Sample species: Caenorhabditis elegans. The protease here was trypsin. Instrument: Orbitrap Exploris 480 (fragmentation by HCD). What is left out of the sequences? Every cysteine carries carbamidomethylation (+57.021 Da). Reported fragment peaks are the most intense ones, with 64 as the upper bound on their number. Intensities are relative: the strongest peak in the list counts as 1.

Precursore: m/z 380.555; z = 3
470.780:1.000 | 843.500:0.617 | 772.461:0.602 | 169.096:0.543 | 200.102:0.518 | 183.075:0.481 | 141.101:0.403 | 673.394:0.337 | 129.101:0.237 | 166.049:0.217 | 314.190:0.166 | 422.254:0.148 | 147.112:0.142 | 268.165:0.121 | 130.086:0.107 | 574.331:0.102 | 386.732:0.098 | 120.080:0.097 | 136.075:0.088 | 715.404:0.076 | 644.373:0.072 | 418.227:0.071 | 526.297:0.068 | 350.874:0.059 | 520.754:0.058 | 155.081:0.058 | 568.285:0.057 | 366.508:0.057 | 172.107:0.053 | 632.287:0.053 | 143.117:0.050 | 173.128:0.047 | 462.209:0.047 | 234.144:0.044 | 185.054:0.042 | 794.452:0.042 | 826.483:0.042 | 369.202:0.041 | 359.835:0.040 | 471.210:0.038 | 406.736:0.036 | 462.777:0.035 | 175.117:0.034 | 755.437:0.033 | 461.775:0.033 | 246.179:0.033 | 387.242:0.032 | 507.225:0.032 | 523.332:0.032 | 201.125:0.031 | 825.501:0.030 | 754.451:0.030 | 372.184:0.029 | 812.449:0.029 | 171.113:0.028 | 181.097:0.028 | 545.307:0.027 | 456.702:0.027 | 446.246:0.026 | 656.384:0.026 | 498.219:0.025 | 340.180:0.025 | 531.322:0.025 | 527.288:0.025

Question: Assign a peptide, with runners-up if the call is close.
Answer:
1) AQPAVVRPSSK (99%)

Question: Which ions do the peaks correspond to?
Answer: 470.780 y9++ | 843.500 y8 | 772.461 y7 | 169.096 int(PA) | 200.102 b2 | 183.075 b2-NH3 | 141.101 int(PA-CO) | 673.394 y6 | 129.101 y1-H2O | 314.190 y9+++ | 422.254 y8++ | 147.112 y1 | 268.165 int(PAV) | 130.086 y1-NH3 | 574.331 y5 | 386.732 y7++ | 418.227 y4 | 526.297 y10-NH3++ | 172.107 a2 | 143.117 int(AV-CO) | 234.144 y2 | 755.437 y7-NH3 | 461.775 y9-H2O++ | 523.332 int(PAVVR) | 754.451 y7-H2O | 171.113 int(AV)